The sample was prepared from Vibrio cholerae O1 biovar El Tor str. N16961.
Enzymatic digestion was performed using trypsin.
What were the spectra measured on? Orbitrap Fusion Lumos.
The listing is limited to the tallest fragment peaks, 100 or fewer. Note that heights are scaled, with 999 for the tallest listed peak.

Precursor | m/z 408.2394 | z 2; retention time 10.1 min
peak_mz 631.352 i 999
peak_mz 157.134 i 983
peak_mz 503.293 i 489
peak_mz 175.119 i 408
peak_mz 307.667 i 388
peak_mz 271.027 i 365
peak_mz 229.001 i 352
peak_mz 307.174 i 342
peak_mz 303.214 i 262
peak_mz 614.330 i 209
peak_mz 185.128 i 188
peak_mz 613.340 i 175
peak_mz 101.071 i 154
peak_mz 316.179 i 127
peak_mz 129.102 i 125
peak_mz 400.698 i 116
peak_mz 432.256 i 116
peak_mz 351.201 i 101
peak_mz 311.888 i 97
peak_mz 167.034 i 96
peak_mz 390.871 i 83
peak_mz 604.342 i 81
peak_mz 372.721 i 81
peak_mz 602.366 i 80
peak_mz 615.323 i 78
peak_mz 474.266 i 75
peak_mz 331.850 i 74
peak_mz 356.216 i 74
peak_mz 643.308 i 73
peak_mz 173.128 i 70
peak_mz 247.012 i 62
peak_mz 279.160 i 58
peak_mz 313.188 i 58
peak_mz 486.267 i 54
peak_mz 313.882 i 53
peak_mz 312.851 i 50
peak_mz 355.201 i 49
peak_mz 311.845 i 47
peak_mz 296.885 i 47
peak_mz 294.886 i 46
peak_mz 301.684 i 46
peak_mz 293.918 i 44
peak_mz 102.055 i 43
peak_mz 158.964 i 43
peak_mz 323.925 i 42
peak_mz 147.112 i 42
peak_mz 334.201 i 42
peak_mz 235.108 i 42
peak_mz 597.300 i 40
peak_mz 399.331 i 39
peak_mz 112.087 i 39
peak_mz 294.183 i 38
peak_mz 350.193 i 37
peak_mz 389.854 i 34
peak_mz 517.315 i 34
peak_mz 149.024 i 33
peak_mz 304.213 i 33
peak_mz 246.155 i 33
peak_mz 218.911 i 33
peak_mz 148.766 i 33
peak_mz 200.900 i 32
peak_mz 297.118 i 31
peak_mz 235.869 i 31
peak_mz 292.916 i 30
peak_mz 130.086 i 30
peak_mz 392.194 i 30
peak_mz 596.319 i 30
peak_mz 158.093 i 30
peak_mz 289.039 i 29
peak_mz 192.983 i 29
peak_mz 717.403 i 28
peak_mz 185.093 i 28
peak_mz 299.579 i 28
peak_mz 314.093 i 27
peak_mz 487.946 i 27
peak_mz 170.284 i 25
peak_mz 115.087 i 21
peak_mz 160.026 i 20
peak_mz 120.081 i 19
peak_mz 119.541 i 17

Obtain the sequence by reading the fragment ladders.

The precursor's neutral mass is 814.464 Da, given m/z 408.2394 and charge 2+.

In the y series, reading runs from the C-terminus and begins at water plus a proton (19.018):
y1 175.119: +156.101 = R
y2 303.214: +128.095 = K
y3 432.256: +129.042 = E
y4 503.293: +71.037 = A
y5 631.352: +128.059 = Q
The gap from the last y ion to the whole peptide (MH+) is 184.12, which corresponds to a gap that may be A + L/I (this step gives no order)

b series, N-terminal residue first, counted from a proton (1.007):
b2 185.128: +184.121 = a gap that may be A + L/I (this step gives no order)
b3 313.188: +128.060 = Q

Sequence with mass gaps: {184.121}QAEKR.

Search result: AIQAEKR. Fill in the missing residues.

The gap of 184.121 is AI, calculated 184.121.
Whole peptide: calculated 814.466 Da, measured 814.464.

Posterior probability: 0.99
Assignments: y1 at 175.119, y2 at 303.214, y3 at 432.256, y4 at 503.293, y5 at 631.352, y5 2+ at 316.179, y6 2+ at 372.721, b2 at 185.128, b3 at 313.188, y1-NH3 at 158.093, y4-NH3 at 486.267, y5-H2O at 613.340, y5-NH3 at 614.330, y5-H2O 2+ at 307.174, y5-NH3 2+ at 307.667, a2 at 157.134, immonium Q at 101.071, immonium E at 102.055, immonium R-NH3 at 112.087